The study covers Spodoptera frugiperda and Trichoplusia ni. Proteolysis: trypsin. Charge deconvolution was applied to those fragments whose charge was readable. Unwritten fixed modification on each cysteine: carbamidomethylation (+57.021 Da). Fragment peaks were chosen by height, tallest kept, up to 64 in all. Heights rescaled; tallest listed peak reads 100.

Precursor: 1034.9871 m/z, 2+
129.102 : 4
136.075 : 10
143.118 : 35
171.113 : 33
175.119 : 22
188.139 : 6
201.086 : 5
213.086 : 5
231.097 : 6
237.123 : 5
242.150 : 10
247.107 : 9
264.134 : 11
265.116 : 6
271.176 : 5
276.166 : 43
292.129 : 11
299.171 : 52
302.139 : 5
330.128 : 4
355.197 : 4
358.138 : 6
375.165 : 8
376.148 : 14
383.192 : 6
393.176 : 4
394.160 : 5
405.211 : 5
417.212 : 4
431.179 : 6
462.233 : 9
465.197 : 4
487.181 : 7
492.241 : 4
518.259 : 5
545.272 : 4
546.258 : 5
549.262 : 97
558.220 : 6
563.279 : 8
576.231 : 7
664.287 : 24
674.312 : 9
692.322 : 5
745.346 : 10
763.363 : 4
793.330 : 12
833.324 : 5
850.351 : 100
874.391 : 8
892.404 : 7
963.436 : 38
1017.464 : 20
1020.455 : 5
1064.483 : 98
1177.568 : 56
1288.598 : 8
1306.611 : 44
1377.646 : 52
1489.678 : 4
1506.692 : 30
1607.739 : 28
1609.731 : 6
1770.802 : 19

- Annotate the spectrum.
  - 136.075: Imm-Y
- 143.118: a2
- 171.113: b2
- 175.119: y1
- 201.086: internal-EA
- 213.086: internal-TE-18
- 231.097: internal-TE
- 237.123: internal-YT-28
- 242.150: internal-LQ
- 247.107: internal-YT-18
- 264.134: internal-QY-28
- 265.116: internal-YT
- 271.176: a3
- 276.166: y2
- 292.129: internal-QY
- 299.171: b3
- 330.128: internal-EAE
- 375.165: internal-QYT-18
- 376.148: internal-YTE-18
- 393.176: internal-QYT
- 394.160: internal-YTE
- 405.211: y3
- 431.179: internal-TEAE
- 462.233: b4
- 465.197: internal-YTEA
- 492.241: y4
- 545.272: b5-18
- 546.258: b5-17
- 549.262: y5
- 563.279: b5
- 664.287: y6
- 674.312: b6-18
- 692.322: b6
- 745.346: b7-18
- 763.363: b7
- 793.330: y7
- 833.324: y8-17
- 850.351: y8
- 874.391: b8-18
- 892.404: b8
- 963.436: y9
- 1064.483: y10
- 1177.568: y11
- 1288.598: y12-18
- 1306.611: y12
- 1377.646: y13
- 1506.692: y14
- 1607.739: y15
- 1770.802: y16

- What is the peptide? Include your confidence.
  GLQYTEAEITIGEDGSETR 99%